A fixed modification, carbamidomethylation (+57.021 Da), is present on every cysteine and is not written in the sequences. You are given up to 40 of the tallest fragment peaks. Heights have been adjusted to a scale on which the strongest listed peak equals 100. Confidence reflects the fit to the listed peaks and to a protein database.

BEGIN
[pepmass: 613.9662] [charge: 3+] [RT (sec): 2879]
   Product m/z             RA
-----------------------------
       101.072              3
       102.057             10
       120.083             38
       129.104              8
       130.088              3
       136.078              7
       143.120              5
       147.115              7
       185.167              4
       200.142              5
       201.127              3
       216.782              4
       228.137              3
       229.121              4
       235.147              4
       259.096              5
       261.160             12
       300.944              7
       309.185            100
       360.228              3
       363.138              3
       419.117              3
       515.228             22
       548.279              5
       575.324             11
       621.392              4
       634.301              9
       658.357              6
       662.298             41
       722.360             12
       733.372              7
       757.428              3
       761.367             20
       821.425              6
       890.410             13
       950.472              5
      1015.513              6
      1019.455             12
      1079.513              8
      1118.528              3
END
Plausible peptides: {"REDNFVEEVM[Oxidation]SQVNK": "99%"}
Modifications: oxidation on M10 | Chemical formula: C76H122N22O29S | Theoretical neutral mass: 1838.8469 Da | Precursor mass error: +16.2 ppm | Backbone bonds with an ion: 10 of 14 | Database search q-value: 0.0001 | Protein match: Elongation factor Ts (tsf, A0AAW9JZS4) | Protein positions: 279-293 | Residues the ladder does not order: R1-N4, S11-Q12
Annotated peaks: [(101.072, "immonium Q"), (102.057, "immonium E"), (120.083, "immonium F"), (129.104, "y1-H2O"), (130.088, "y1-NH3"), (147.115, "y1"), (200.142, "internal-QV-CO"), (201.127, "internal-VE-CO"), (228.137, "internal-QV"), (229.121, "internal-VE"), (259.096, "internal-EE"), (261.160, "y2"), (360.228, "y3"), (363.138, "internal-M[Oxidation]SQ"), (515.228, "b4"), (575.324, "y5"), (634.301, "a5"), (658.357, "y6-CH4SO"), (662.298, "b5"), (722.360, "y6"), (733.372, "a6"), (757.428, "y7-CH4SO"), (761.367, "b6"), (821.425, "y7"), (890.410, "b7"), (950.472, "y8"), (1015.513, "y9-CH4SO"), (1019.455, "b8"), (1079.513, "y9"), (1118.528, "b9")]

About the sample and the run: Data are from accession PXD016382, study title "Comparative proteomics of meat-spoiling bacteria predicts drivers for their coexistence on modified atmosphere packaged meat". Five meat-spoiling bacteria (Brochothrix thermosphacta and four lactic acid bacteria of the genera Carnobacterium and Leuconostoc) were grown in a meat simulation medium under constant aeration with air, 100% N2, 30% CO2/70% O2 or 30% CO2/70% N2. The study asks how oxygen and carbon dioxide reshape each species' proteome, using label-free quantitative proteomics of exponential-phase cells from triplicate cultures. The sample: material: bacterial cells; medium: meat simulation medium; time: exponential growth phase. Proteolytic enzyme: trypsin. Spectra were acquired by HCD fragmentation; the instrument was Q Exactive HF-X.